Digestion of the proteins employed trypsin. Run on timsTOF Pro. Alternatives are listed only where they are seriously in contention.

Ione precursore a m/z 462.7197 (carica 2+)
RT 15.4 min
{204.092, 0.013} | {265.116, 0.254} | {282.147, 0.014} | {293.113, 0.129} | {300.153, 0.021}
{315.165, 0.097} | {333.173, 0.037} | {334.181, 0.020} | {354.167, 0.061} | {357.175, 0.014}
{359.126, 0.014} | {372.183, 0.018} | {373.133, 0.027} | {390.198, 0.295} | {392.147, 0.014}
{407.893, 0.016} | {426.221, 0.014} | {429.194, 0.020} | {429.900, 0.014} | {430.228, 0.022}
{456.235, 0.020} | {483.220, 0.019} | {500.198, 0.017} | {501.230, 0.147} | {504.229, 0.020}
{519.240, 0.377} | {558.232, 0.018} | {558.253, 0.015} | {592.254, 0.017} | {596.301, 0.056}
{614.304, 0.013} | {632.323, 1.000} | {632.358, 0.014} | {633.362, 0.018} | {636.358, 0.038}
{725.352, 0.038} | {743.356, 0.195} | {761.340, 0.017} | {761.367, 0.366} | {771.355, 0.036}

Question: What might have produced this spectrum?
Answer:
1. YELEGEGK | 99%

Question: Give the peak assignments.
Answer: a(2) at 265.116, b(2) at 293.113, LEG internal at 300.153, y(3)-H2O at 315.165, y(3) at 333.173, y(4)-H2O at 372.183, EGEG internal at 373.133, y(4) at 390.198, ELEG internal at 429.194, y(5)-H2O at 501.230, y(5) at 519.240, b(5) at 592.254, y(6) at 632.323, y(7)-H2O at 743.356, y(7) at 761.367